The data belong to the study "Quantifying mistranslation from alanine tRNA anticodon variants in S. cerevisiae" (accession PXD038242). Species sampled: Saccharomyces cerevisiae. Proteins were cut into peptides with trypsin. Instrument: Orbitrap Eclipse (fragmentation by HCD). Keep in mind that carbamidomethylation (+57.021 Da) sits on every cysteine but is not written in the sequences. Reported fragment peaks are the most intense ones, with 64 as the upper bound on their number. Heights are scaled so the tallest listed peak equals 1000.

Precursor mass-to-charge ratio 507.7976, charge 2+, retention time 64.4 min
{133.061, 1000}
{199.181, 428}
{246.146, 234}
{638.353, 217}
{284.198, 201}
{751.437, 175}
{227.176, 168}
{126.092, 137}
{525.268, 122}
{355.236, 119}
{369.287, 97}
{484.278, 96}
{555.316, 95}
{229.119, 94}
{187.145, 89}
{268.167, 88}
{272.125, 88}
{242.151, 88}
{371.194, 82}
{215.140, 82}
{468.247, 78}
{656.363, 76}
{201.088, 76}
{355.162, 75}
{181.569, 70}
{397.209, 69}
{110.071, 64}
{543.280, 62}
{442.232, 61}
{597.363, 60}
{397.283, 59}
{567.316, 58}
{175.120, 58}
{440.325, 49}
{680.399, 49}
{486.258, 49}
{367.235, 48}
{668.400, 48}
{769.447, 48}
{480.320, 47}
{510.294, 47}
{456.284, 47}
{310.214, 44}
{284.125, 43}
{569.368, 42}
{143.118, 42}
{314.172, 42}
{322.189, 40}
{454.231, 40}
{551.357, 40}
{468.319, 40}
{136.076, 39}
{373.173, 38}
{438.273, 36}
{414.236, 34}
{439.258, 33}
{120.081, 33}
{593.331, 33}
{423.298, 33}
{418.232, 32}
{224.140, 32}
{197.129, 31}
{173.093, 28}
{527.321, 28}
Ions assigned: [(133.061, "y1 +N"), (246.146, "y2 +L"), (418.232, "y4 +AT"), (227.176, "b2 +LI"), (284.198, "b3 +G"), (397.283, "b4 +I"), (468.319, "b5 +A"), (597.363, "b6 +E"), (668.400, "b7 +A"), (769.447, "b8 +T"), (229.119, "y2-NH3"), (751.437, "b8-H2O"), (199.181, "a2"), (369.287, "a4"), (440.325, "a5"), (569.368, "a6"), (173.093, "internal AT"), (187.145, "internal TL-CO"), (197.129, "internal TL-H2O"), (201.088, "internal AE"), (215.140, "internal TL"), (242.151, "internal GIA"), (272.125, "internal AEA"), (314.172, "internal IAE"), (355.236, "internal IGIA"), (371.194, "internal GIAE"), (373.173, "internal AEAT")]
Best candidate: LIGIAEATLN
Assignment confidence: 0.99
Modifications: none
Mass error: +4.9 ppm
Intensity explained: 61%
Cleavages seen: 8 of 9
Protein: Protein transport protein SEC31 (SEC31, P38968)
Location: 1264-1273
Organism: Saccharomyces cerevisiae